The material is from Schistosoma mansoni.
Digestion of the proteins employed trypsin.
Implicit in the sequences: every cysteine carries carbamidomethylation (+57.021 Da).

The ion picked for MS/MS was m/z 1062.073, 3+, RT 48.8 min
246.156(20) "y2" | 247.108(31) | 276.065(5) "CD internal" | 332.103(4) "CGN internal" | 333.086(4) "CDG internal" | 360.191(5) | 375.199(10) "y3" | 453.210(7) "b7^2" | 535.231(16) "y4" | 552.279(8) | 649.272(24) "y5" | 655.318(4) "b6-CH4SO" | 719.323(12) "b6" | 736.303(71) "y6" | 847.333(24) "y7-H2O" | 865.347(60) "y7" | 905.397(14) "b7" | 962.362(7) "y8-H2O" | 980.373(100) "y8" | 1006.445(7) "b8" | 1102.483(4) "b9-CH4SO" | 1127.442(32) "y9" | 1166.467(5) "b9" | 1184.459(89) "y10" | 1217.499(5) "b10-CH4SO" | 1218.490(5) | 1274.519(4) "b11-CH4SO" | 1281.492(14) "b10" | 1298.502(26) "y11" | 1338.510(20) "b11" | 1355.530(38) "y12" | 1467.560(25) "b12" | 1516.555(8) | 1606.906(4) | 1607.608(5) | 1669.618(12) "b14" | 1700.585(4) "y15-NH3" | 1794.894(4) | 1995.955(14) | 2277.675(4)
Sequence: STFM[Oxidation]VHWTCDGESDCGNGFDESNCEAR [highly likely]
Mods: oxidation on M4
Matched intensity: 88%
Stretches of unproven order: S1-H6, S13-D14, A26-R27